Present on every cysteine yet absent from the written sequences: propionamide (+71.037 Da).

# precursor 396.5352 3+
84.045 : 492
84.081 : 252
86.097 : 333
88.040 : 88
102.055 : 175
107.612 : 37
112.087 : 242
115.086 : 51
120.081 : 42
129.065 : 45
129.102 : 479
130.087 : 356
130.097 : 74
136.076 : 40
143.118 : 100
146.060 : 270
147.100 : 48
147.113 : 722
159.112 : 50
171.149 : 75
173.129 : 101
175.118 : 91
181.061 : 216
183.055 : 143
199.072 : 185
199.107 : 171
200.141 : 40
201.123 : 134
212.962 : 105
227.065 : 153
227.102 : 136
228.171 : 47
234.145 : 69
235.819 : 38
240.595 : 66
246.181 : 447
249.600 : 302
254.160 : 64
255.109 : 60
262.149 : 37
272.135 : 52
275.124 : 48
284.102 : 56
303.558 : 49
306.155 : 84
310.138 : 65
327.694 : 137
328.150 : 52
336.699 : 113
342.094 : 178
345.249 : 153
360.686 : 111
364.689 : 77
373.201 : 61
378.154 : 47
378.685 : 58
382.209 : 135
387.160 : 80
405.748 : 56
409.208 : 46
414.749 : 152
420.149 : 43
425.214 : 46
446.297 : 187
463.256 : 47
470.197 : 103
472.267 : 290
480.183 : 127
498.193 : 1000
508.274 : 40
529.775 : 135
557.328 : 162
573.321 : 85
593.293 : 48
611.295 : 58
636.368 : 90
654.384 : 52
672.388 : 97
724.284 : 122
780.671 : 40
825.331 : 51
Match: EDDRPETVVK
Estimated confidence: 99%
Runners-up: none
Modifications: none; Formula: C49H82N14O20; Theoretical neutral mass: 1186.5830 Da; Precursor mass error: +0.7 ppm; Matched intensity: 67%; Cleavages seen: 8 of 9; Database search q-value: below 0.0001
Assigned peaks: 147.11 = y1, 246.18 = y2, 345.25 = y3, 173.13 = y3++, 446.30 = y4, 672.39 = y6, 336.70 = y6++, 414.75 = y7++, 472.27 = y8++, 529.78 = y9++, 129.10 = y1-H2O, 130.09 = y1-NH3, 228.17 = y2-H2O, 557.33 = y5-H2O, 654.38 = y6-H2O, 327.69 = y6-H2O++, 405.75 = y7-H2O++, 463.26 = y8-H2O++, 227.07 = b2-H2O, 342.09 = b3-H2O, 498.19 = b4-H2O, 249.60 = b4-H2O++, 724.28 = b6-H2O, 825.33 = b7-H2O, 102.06 = a1, 199.11 = PE-CO internal, 201.12 = TV internal, 227.10 = PE internal, 254.16 = RP internal, 272.14 = DR internal, 310.14 = PET-H2O internal, 328.15 = PET internal, 387.16 = DDR internal, 84.05 = Imm-E-H2O, 84.08 = Imm-K-NH3, 88.04 = Imm-D, 112.09 = Imm-R-NH3

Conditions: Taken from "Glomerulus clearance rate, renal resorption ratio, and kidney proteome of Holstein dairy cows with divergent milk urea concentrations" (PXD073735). Sample organism: Bos taurus. The sample: strain: German Holstein; material: kidney cortex and medulla; medium: total mixed ration, 15% crude protein. Digestion protease: trypsin. Recorded on Q Exactive HF.